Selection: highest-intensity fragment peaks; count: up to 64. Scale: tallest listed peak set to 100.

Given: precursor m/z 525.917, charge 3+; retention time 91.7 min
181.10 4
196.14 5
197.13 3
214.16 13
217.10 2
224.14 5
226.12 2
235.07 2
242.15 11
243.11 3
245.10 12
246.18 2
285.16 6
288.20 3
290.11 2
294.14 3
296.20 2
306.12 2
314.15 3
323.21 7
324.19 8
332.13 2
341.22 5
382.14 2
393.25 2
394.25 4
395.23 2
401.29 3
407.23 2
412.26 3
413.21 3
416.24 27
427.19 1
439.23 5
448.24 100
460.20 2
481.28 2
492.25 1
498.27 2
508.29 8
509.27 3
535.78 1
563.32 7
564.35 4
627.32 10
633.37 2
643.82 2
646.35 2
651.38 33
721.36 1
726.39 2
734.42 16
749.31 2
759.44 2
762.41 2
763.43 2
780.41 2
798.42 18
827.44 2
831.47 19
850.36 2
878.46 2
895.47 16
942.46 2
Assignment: AW[Dioxidation]TDKDTVSM[Oxidation]FVK - toss-up
Marked peaks: 627.32 [y(5)]; 563.32 [y(5)-CH4SO]; 197.13 [y(3) 2+]; 942.46 [y(8)]; 850.36 [b(7)]; 878.46 [y(8)-CH4SO]; 246.18 [y(2)]; 290.11 [b(2)]; 726.39 [y(6)]; 393.25 [y(3)]; 827.44 [y(7)]; 763.43 [y(7)-CH4SO]; 643.82 [y(11) 2+]; 749.31 [b(6)]; 535.78 [y(9) 2+]

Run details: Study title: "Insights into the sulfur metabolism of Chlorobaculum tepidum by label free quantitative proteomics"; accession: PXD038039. Species sampled: Chlorobaculum tepidum TLS. The digest was prepared with trypsin. Fragmentation technique: HCD.